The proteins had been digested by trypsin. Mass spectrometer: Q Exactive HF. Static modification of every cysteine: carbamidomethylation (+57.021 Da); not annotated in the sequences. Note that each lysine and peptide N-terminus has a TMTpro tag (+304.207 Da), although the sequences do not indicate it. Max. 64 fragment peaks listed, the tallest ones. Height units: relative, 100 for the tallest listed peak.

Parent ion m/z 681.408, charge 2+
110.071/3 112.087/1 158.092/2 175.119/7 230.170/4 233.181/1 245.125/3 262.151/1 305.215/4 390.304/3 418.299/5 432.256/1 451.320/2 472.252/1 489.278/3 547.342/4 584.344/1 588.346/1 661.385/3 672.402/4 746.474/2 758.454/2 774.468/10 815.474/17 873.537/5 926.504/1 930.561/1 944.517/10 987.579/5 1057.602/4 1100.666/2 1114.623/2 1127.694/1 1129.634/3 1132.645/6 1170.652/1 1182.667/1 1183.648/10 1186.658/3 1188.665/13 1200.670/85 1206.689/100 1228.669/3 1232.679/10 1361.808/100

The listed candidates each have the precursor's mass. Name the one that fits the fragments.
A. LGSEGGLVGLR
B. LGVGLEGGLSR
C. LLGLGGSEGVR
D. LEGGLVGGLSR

Option D: LEGGLVGGLSR.

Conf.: very high
Matched peaks:
m/z 175.119: y1
m/z 262.151: y2
m/z 432.256: y4
m/z 489.278: y5
m/z 588.346: y6
m/z 758.454: y8
m/z 815.474: y9
m/z 944.517: y10
m/z 418.299: b1
m/z 547.342: b2
m/z 661.385: b4
m/z 774.468: b5
m/z 873.537: b6
m/z 930.561: b7
m/z 987.579: b8
m/z 1100.666: b9
m/z 158.092: y1-NH3
m/z 245.125: y2-NH3
m/z 472.252: y5-NH3
m/z 926.504: y10-H2O
m/z 390.304: a1
m/z 746.474: a5
m/z 672.402: p-H2O^2
m/z 1361.808: p
m/z 112.087: imm(R-NH3)
m/z 305.215: cleaved tag